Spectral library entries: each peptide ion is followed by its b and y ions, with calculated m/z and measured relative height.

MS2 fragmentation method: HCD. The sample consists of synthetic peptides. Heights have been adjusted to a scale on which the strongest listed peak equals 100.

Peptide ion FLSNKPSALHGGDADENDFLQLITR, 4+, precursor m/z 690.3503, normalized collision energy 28
175.119 | 12 <y1>
261.160 | 12 <b2>
276.167 | 24 <y2>
315.700 | 3 <y5^2>
348.192 | 2 <b3>
372.242 | 6 <y6^2>
389.251 | 40 <y3>
445.777 | 2 <y7^2>
462.235 | 2 <b4>
502.335 | 57 <y4>
504.248 | 1 <b15^3>
547.262 | 2 <b16^3>
585.276 | 2 <b17^3>
590.330 | 6 <b5>
623.618 | 12 <b18^3>
630.393 | 100 <y5>
662.329 | 2 <y18^3>
662.836 | 7 <b13^2>
672.641 | 1 <b19^3>
687.382 | 1 <b6>
698.354 | 9 <b14^2>
710.336 | 1 <b20^3>
743.477 | 58 <y6>
755.868 | 37 <b15^2>
790.717 | 2 <b22^3>
820.389 | 28 <b16^2>
828.412 | 1 <b23^3>
845.452 | 1 <b8>
877.411 | 11 <b17^2>
890.546 | 16 <y7>
934.924 | 98 <b18^2>
958.536 | 4 <b9>
1005.573 | 6 <y8>
1008.458 | 32 <b19^2>
1065.000 | 6 <b20^2>
1095.595 | 4 <b10>
1119.616 | 1 <y9>
1129.030 | 5 <b21^2>

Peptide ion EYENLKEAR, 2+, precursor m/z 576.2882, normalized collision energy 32
175.119 | 20 <y1>
246.156 | 85 <y2>
252.150 | 1 <y4^2>
293.113 | 33 <b2>
308.692 | 5 <y5^2>
365.714 | 30 <y6^2>
375.199 | 59 <y3>
422.156 | 8 <b3>
430.235 | 44 <y7^2>
503.294 | 100 <y4>
511.767 | 62 <y8^2>
536.199 | 6 <b4>
616.378 | 49 <y5>
649.283 | 7 <b5>
730.421 | 72 <y6>
777.378 | 3 <b6>
859.463 | 82 <y7>
906.420 | 8 <b7>
977.457 | 2 <b8>
1022.527 | 5 <y8>

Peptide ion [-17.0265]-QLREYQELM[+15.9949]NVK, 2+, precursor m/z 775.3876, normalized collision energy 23
147.113 | 67 <y1>
246.181 | 33 <y2>
360.224 | 36 <y3>
381.224 | 12 <b3>
465.719 | 11 <b7^2>
507.260 | 26 <y4>
510.267 | 10 <b4>
522.261 | 27 <b8^2>
595.779 | 52 <b9^2>
620.344 | 37 <y5>
652.801 | 21 <b10^2>
663.330 | 6 <y10^2>
673.330 | 17 <b5>
702.335 | 100 <b11^2>
749.386 | 17 <y6>
801.389 | 35 <b6>
877.445 | 8 <y7>
930.432 | 61 <b7>
1040.508 | 5 <y8>
1043.516 | 53 <b8>
1190.551 | 33 <b9>
1304.594 | 32 <b10>
1403.662 | 42 <b11>

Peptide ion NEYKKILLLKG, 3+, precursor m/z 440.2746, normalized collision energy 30
204.134 | 100 <y2>
244.093 | 32 <b2>
272.197 | 5 <y5^2>
317.218 | 49 <y3>
388.719 | 5 <b6^2>
392.786 | 8 <y7^2>
407.156 | 15 <b3>
430.302 | 68 <y4>
445.261 | 5 <b7^2>
456.834 | 16 <y8^2>
538.366 | 43 <y9^2>
543.386 | 55 <y5>
602.887 | 18 <y10^2>
656.471 | 11 <y6>
663.346 | 13 <b5>
776.430 | 4 <b6>
784.565 | 17 <y7>
912.660 | 5 <y8>